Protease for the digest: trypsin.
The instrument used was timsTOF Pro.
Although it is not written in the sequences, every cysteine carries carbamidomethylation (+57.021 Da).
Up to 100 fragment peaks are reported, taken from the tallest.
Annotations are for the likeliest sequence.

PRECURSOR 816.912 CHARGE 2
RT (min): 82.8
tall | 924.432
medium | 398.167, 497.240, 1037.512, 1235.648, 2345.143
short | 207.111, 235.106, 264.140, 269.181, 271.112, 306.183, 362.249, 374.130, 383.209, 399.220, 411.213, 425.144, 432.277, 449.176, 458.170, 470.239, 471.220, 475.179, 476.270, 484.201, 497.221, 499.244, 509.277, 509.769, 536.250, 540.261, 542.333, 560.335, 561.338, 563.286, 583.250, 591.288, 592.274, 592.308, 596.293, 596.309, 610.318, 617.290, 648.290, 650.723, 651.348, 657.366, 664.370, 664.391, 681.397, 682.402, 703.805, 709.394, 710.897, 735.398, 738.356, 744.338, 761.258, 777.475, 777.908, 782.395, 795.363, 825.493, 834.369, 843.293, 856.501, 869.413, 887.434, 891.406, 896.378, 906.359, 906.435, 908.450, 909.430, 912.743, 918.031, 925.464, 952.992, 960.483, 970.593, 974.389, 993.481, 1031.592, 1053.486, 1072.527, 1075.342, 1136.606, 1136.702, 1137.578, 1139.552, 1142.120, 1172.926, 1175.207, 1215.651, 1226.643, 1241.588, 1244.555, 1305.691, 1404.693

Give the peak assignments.
ion	m/z
a2	207.111
b2	235.106
b3	398.167
internal-VLGE	399.220
y4	476.270
b4	497.240
internal-FYVV	509.277
y5	591.288
b5	596.309
a6	681.397
b6	709.394
y6	738.356
y8-H2O	906.435
y8	924.432
y9	1037.512
b10-H2O	1139.552
y11	1235.648

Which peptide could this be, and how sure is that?
SFYVVLGEFDTEVK
ID confidence: 0.99

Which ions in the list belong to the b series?
b2, b3, b4, b5 and b6.